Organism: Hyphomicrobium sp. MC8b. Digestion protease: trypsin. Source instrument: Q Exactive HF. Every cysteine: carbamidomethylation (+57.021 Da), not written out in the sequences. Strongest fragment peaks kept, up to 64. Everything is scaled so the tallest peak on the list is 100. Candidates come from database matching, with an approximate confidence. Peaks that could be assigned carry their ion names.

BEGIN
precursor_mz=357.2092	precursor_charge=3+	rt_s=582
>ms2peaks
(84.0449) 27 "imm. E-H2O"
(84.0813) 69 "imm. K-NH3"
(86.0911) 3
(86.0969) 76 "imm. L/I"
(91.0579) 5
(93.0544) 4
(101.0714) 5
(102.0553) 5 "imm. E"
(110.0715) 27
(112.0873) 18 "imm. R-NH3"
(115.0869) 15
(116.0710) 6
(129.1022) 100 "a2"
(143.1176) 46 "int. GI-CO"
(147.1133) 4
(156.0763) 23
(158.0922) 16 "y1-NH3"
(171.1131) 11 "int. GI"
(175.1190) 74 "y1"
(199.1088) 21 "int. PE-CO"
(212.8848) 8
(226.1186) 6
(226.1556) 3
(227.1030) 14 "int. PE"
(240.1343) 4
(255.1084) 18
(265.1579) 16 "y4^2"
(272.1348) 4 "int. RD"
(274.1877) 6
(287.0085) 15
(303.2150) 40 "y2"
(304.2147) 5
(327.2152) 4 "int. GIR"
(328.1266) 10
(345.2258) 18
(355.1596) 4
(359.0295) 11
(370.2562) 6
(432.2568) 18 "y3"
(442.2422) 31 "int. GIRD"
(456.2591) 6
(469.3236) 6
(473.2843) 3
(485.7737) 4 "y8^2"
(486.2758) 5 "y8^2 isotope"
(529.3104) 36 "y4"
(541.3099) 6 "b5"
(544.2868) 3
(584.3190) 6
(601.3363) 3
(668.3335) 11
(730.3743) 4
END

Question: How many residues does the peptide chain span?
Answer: Its length is 9 residues.

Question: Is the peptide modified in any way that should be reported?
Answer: No, there is none to report.

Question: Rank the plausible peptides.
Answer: VGIRDPEKR
Confidence: 98%

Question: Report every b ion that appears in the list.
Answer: b5.